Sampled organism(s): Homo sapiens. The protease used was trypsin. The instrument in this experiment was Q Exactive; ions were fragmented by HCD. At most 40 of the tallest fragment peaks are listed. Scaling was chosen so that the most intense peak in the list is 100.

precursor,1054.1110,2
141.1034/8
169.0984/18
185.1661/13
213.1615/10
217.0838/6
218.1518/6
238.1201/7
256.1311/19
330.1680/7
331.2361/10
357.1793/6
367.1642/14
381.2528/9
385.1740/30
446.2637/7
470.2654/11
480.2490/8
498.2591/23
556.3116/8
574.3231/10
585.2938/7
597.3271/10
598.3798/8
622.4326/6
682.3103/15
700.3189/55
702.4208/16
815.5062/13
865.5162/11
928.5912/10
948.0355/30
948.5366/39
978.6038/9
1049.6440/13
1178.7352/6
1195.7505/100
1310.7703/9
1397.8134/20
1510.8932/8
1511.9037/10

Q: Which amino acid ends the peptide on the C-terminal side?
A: The residue is lysine (K).

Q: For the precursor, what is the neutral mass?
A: 2106.207 Da, obtained as 2 × (m/z − 1.00728).

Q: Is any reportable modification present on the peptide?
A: No modifications to list.

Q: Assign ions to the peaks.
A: y_2 +AK at 218.1518, y_3 +L at 331.2361, y_4 +D at 446.2637, y_5 +Q at 574.3231, y_6 +K at 702.4208, y_7 +L at 815.5062, y_8 +L at 928.5912, y_11 +PGL at 1195.7505, y_11^2 at 598.3798, y_12 +D at 1310.7703, y_13 +S at 1397.8134, y_14 +L at 1510.8932, y_18^2 at 948.0355, b_2 +VL at 213.1615, b_4 +PA at 381.2528, b_6 +SE at 597.3271, y_5-18 at 556.3116, a_2 at 185.1661, int. PA-28 at 141.1034, int. PA at 169.0984, int. SE at 217.0838, int. PAS-18 at 238.1201, int. PAS at 256.1311, int. SEL at 330.1680, int. QDL at 357.1793, int. PASE at 385.1740, int. PASEL at 498.2591, int. PASELS at 585.2938, int. PGLLLK at 622.4326, y_18^2 13C at 948.5366, y_14 13C at 1511.9037

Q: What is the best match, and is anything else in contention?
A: VLPASELSDPGLLLKQDLAK
Match confidence: secure, 99%

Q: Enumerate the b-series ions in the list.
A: b2, b4 and b6.

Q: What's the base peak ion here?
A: The signal at m/z 1195.7505 is annotated y_11: the last 11 residues (PGLLLKQDLAK), charge 1+.

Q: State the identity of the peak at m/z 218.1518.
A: m/z 218.1518 represents y_2, namely the last 2 residues (AK), charge 1+.